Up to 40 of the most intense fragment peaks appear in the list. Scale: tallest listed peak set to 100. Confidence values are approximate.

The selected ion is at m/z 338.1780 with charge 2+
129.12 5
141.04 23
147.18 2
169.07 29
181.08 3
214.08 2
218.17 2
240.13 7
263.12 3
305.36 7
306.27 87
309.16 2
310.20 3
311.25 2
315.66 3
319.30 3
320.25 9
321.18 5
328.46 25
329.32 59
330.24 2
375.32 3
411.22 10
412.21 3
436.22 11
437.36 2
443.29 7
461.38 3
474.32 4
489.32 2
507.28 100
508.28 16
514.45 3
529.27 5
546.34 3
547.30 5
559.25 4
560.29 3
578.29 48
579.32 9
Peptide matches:
- PAAAM(ox)AK (firm, 99%)
Mass error: -1.0 ppm
Protein match: Pyruvate:ferredoxin oxidoreductase (pfo, Q183B6)
Residues: 1017-1023
Matched peaks:
* 507.28 = y5
* 329.32 = prec-H2O++
* 578.29 = y6
* 169.07 = b2
* 141.04 = a2
* 508.28 = y5 13C
* 436.22 = y4
* 579.32 = y6 13C
* 240.13 = b3
* 129.12 = y1-H2O
* 529.27 = b6
* 147.18 = y1
* 218.17 = y2
* 437.36 = y4 13C

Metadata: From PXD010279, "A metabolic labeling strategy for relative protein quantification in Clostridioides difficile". Source species: Clostridioides difficile 630. Experimental condition: strain: 630Δerm; material: cells; extract: cytosolic protein fraction; medium: brain heart infusion (BHI) complex medium; time: late exponential phase; internal standard: 15N-labelled cells grown on 15N-CDCM. Protease: trypsin. Mass spectrometer LTQ Orbitrap Velos, fragmentation CID. Fragment masses are of low resolution, good to about 0.5 m/z.